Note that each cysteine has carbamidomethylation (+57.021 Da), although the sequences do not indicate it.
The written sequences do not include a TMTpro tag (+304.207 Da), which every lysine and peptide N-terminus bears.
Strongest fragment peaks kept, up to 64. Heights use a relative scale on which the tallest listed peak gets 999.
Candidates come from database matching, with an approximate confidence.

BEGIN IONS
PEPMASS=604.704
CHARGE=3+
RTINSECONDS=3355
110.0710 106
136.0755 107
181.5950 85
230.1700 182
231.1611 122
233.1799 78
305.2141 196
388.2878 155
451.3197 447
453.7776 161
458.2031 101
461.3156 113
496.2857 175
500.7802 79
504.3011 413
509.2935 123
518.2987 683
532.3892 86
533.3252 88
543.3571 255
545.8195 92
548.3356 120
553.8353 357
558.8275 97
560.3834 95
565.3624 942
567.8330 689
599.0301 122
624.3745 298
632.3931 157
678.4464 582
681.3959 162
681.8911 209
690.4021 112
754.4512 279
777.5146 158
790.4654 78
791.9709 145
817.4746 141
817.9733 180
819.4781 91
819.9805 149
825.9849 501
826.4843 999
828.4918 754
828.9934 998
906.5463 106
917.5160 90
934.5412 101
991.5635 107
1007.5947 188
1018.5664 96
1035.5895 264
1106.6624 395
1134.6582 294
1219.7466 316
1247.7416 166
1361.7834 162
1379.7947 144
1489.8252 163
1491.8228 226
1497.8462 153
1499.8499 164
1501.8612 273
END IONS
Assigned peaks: 451.3197 is y1 +K | 565.3624 is y2 +N | 678.4464 is y3 +I | 777.5146 is y4 +V | 461.3156 is b1 +R | 231.1611 is b1 2+ | 560.3834 is b2 +V | 934.5412 is b6 | 1035.5895 is b7 +T | 518.2987 is b7 2+ | 1134.6582 is b8 +V | 567.8330 is b8 2+ | 1247.7416 is b9 +I | 624.3745 is b9 2+ | 1361.7834 is b10 +N | 681.3959 is b10 2+ | 548.3356 is y2-NH3 | 543.3571 is b2-NH3 | 754.4512 is b5-NH3 | 917.5160 is b6-NH3 | 1018.5664 is b7-NH3 | 509.2935 is b7-H2O 2+ | 558.8275 is b8-H2O 2+ | 532.3892 is a2 | 1007.5947 is a7 | 1106.6624 is a8 | 1219.7466 is a9 | 599.0301 is parent-NH3 3+ | 906.5463 is parent 2+ | 136.0755 is Imm-Y | 305.2141 is intact tag | 681.8911 is b10 2+ 13C
Proposed peptide: RVPGGYTVINK
Match confidence: firm
Other possibilities: none
Mods: only the fixed ones; Elemental formula: C70[13C]14H140N18[15N]4O21; Calculated mass: 1811.0914 Da; Share of listed intensity explained: 51%; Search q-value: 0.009; Species: Mus musculus; Precursor neutral mass: 1811.090 Da; Residues the ladder does not order: P3-Y6

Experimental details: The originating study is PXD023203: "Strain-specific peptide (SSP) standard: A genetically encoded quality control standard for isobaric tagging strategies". Species: Mus musculus. Experimental condition: material: liver; mixed channels: liver from 8 mouse strains (129S1/SvImJ, A/J, C57BL/6J, CAST/EiJ, NOD/ShiLtJ, NZO/HlLtJ, PWK/PhJ, WSB/EiJ). Proteins were digested with trypsin. Measured on Orbitrap Eclipse (HCD).